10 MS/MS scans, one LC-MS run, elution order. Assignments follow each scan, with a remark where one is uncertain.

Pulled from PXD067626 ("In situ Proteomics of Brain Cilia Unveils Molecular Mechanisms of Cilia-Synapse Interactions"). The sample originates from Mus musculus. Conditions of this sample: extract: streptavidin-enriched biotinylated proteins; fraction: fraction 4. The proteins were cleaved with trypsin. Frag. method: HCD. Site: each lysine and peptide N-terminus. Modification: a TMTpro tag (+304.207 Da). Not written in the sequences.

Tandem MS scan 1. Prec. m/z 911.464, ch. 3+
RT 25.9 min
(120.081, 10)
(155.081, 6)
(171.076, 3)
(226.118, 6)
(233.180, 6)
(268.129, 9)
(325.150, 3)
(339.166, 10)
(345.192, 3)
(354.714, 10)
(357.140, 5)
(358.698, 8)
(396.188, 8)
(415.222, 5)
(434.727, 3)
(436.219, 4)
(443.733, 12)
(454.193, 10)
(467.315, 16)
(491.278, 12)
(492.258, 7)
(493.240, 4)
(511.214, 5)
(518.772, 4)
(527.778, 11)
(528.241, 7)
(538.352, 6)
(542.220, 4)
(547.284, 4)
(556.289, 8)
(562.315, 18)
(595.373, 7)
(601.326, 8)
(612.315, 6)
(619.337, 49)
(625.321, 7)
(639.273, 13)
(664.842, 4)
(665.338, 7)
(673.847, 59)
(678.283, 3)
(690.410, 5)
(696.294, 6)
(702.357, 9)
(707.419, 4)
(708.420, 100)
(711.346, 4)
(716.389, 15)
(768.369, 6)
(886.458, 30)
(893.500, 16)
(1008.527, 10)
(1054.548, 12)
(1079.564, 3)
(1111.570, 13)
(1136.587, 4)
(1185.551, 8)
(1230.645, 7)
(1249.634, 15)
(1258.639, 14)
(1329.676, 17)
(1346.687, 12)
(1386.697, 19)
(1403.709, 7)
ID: unknown

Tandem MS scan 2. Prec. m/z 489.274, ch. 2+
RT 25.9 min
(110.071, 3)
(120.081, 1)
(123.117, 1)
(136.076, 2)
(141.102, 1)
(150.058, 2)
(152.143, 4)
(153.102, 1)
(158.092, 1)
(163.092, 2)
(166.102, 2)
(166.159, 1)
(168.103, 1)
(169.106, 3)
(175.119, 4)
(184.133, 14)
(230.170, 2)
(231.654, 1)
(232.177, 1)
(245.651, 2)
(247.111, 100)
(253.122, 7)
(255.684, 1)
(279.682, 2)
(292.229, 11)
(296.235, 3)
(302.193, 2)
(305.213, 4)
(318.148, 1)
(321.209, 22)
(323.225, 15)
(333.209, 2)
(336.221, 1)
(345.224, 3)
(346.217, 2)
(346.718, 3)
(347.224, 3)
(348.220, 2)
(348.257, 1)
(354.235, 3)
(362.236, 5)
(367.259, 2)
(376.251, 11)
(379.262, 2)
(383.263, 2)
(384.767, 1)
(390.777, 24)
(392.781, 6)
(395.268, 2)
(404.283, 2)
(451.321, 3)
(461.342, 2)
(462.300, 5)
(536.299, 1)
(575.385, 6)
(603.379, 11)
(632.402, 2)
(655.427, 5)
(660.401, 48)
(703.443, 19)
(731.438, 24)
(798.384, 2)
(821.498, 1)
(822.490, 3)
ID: GQIGAPM (confidence 0.90)
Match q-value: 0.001
Peak labels: 150.06: y1, 247.11: y2, 305.21: cleaved tag, 318.15: y3, 362.24: b1, 462.30: a2, 575.39: a3, 603.38: b3, 632.40: a4, 660.40: b4, 703.44: a5, 731.44: b5

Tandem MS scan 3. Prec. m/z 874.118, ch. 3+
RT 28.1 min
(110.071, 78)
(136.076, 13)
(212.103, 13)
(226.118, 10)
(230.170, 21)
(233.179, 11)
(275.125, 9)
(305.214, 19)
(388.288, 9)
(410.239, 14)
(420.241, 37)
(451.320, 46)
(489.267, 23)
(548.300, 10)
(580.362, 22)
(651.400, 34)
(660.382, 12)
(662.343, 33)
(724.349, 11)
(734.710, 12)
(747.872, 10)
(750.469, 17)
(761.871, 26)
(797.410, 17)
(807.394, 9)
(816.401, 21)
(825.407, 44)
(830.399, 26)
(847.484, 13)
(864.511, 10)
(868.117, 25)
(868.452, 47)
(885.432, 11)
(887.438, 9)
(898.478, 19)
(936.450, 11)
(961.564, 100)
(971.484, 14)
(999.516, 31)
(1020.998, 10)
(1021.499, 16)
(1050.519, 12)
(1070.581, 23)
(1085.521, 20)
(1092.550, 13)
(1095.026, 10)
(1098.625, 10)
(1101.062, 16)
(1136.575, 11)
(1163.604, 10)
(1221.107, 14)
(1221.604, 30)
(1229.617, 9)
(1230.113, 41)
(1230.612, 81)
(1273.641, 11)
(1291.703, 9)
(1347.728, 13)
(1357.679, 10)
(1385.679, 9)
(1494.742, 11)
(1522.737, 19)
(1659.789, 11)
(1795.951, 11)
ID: unidentified

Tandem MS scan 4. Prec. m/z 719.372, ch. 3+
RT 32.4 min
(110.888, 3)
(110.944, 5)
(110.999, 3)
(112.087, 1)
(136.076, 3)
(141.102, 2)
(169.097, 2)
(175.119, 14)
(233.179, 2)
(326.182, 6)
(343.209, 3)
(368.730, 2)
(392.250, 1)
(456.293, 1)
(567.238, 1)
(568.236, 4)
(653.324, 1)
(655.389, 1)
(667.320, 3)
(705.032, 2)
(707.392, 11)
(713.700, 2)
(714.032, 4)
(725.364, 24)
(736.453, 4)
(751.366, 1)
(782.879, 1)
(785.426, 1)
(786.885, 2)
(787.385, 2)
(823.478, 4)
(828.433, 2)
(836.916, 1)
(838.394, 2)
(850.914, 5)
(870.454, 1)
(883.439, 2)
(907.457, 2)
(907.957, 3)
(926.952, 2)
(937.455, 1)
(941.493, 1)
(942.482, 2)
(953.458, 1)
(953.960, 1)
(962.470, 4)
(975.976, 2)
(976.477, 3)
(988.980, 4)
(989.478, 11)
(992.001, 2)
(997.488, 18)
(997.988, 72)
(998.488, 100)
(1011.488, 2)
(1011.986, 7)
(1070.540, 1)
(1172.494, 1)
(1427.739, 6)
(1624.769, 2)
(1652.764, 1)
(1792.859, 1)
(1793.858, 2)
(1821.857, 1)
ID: unknown

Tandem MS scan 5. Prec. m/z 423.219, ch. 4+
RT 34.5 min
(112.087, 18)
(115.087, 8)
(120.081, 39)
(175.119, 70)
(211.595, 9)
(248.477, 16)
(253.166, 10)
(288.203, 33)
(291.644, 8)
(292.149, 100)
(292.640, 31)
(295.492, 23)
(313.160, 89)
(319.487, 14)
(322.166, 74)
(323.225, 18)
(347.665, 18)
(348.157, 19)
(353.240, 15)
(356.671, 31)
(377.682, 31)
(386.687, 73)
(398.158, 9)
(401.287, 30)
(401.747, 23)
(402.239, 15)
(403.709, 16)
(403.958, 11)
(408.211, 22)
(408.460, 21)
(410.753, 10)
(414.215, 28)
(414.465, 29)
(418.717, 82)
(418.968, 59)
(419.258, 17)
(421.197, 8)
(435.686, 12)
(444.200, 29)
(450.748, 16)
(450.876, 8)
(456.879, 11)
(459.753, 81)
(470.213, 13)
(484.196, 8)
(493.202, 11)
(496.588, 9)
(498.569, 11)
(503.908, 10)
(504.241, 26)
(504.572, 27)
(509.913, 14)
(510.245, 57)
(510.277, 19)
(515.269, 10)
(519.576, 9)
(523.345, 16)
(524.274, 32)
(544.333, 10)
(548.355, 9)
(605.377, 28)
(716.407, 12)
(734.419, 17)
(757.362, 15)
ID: NLRDDEGFIIR, carrying a calcium ion in place of two protons (+37.947 Da) at an undetermined site (confidence 0.90)
Peak labels: 112.09: imm. R-NH3, 120.08: imm. F, 175.12: y1, 288.20: y2, 377.68: y6-H2O^2, 386.69: y6^2, 401.29: y3, 402.24: b4^2, 418.72: parent-H2O^4, 418.97: parent-NH3^4, 419.26: b1, 435.69: y7-NH3^2, 444.20: y7^2, 450.75: b5-H2O^2, 459.75: b5^2, 493.20: y8-NH3^2, 548.36: y4, 605.38: y5

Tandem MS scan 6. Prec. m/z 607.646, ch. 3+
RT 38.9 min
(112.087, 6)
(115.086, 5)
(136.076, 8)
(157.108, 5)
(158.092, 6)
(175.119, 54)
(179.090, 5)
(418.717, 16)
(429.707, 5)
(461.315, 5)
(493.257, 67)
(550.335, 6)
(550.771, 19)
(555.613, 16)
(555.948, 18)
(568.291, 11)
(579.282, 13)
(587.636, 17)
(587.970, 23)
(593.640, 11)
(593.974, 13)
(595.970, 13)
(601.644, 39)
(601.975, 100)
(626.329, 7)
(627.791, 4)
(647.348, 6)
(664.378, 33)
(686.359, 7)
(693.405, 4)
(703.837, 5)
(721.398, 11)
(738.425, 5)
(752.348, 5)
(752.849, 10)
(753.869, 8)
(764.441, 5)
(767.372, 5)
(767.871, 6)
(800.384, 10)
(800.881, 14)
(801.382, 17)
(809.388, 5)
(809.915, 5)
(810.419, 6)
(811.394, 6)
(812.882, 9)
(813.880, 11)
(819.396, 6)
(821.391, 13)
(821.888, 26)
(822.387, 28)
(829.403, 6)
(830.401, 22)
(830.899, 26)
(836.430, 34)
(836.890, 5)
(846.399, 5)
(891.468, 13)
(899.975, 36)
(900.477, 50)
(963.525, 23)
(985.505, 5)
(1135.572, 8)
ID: RMEDALDNYVIR, carrying a sodium ion in place of a proton (+21.982 Da) at an undetermined site (confidence 0.90)
Peak labels: 112.09: imm. R-NH3, 136.08: imm. Y, 157.11: y1-H2O, 158.09: y1-NH3, 175.12: y1, 418.72: b4^2, 461.32: b1, 493.26: y8^2, 550.34: y4, 550.77: y9^2, 579.28: b7^2, 601.64: parent-H2O^3, 601.98: parent-NH3^3, 627.79: b8-NH3^2, 647.35: y5-NH3, 664.38: y5, 693.41: a3, 721.40: b3, 767.37: b10^2, 767.87: b10^2+i, 801.38: y6, 819.40: b4-NH3, 836.43: b4, 985.51: y8

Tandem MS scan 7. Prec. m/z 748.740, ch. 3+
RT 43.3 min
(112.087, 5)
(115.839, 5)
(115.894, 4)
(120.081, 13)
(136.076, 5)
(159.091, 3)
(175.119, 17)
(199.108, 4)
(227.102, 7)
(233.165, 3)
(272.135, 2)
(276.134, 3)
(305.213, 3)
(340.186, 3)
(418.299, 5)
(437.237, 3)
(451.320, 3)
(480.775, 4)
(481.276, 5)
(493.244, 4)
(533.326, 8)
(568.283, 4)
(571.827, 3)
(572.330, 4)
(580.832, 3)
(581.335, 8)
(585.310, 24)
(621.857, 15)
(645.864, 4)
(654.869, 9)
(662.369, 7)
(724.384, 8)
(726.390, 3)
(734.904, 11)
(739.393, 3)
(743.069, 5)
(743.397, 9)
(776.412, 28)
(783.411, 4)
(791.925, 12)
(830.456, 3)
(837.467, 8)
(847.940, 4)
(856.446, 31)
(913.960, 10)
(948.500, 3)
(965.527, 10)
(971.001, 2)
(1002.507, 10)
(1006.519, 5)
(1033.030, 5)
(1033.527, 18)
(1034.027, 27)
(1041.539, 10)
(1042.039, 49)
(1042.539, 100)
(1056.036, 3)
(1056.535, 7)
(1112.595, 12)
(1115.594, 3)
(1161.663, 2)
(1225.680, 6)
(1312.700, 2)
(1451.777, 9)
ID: IDENPELFQLRPAQNR (confidence 0.99)
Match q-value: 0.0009
Peak labels: 112.09: imm. R-NH3, 120.08: imm. F, 175.12: y1, 199.11: int PE-CO, 227.10: int PE, 272.14: y2-NH3, 276.13: int FQ, 305.21: cleaved tag, 340.19: int PEL, 418.30: b1, 533.33: b2, 568.28: y5-NH3, 585.31: y5, 621.86: y10^2, 662.37: b3, 724.38: y6-NH3, 726.39: y12-NH3^2, 734.90: y12^2, 743.07: parent-NH3^3, 743.40: parent-NH3^3+i, 776.41: b4, 783.41: y13-NH3^2, 791.93: y13^2, 830.46: b11^2, 837.47: y7-NH3, 847.94: y14-NH3^2, 856.45: y14^2, 913.96: y15^2, 965.53: y8-NH3, 1002.51: b6, 1112.60: y9-NH3, 1115.59: b7, 1225.68: y10-NH3, 1451.78: y12-NH3

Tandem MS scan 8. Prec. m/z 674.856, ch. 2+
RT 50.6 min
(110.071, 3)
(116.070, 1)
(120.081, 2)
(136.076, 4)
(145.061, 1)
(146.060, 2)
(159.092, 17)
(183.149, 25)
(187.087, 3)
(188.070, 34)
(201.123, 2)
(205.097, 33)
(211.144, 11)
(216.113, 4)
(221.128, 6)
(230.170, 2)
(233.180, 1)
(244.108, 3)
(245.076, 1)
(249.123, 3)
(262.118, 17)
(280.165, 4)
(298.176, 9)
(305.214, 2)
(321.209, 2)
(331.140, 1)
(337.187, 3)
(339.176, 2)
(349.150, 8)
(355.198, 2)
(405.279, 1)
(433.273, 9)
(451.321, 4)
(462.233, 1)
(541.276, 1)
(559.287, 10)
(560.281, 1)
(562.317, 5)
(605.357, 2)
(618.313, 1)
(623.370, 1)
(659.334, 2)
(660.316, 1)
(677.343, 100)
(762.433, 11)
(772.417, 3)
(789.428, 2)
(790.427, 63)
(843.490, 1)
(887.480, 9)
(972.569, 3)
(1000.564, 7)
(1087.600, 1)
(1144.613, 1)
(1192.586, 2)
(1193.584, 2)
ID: QEDIPISGW (confidence 0.99)
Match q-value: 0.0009
Peak labels: 145.06: int SG, 159.09: imm. W, 183.15: int IP-CO, 187.09: y1-H2O, 201.12: int IS, 205.10: y1, 211.14: int IP, 244.11: y2-H2O, 245.08: int ED, 262.12: y2, 280.17: int PIS-H2O, 298.18: int PIS, 305.21: cleaved tag, 331.14: y3-H2O, 349.15: y3, 355.20: int PISG, 405.28: a1, 433.27: b1, 462.23: y4, 541.28: y5-H2O, 559.29: y5, 562.32: b2, 659.33: b3-H2O, 660.32: b3-NH3, 677.34: b3, 762.43: a4, 772.42: b4-H2O, 790.43: b4, 887.48: b5, 972.57: a6, 1000.56: b6, 1087.60: b7, 1144.61: b8

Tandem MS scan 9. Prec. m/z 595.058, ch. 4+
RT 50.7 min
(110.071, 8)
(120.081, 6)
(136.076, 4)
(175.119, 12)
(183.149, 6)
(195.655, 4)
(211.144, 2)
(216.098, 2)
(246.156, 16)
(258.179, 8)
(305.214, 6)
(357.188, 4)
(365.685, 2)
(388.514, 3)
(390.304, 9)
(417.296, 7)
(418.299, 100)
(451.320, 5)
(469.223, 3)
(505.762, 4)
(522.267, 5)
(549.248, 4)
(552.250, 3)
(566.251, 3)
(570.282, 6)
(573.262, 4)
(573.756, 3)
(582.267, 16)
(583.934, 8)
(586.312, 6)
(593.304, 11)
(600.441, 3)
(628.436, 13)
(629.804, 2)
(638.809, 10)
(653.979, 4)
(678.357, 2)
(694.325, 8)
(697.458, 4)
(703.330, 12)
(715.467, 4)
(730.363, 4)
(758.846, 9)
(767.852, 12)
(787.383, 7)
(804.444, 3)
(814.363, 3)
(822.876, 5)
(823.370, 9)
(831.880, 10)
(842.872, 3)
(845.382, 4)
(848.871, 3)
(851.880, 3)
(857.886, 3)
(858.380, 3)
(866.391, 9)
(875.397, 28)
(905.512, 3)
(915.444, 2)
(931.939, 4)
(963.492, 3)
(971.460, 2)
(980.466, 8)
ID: not identified

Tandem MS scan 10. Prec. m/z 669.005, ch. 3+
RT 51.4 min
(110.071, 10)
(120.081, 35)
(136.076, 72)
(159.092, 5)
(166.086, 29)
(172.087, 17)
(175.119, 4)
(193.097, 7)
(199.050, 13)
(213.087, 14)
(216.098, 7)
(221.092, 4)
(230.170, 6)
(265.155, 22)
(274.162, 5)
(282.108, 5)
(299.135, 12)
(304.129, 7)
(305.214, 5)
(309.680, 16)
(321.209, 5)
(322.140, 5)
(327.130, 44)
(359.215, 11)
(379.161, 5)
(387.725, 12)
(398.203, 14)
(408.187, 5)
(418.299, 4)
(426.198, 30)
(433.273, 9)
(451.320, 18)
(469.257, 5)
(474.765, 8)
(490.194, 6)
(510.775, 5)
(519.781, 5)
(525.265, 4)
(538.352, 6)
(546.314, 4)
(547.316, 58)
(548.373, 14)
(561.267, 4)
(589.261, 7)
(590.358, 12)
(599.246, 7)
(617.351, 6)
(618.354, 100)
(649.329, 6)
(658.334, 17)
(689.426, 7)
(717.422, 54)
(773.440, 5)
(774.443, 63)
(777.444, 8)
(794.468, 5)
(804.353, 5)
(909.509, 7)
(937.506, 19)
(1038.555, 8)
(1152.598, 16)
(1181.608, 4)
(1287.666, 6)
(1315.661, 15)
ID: GANAVGYTNYPDNVVF (confidence 0.99)
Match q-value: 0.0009
Peak labels: 120.08: imm. F, 136.08: imm. Y, 166.09: y1, 193.10: int GY-CO, 213.09: int PD, 216.10: int TN, 221.09: int GY, 265.16: y2, 304.13: int GYT-H2O, 305.21: cleaved tag, 322.14: int GYT, 327.13: int PDN, 379.16: int YTN, 426.20: int PDNV, 433.27: b2, 490.19: int NYPD, 525.27: int PDNVV, 547.32: b3, 590.36: a4, 618.35: b4, 689.43: a5, 717.42: b5, 774.44: b6, 909.51: a7, 937.51: b7, 1038.56: b8, 1152.60: b9, 1287.67: a10, 1315.66: b10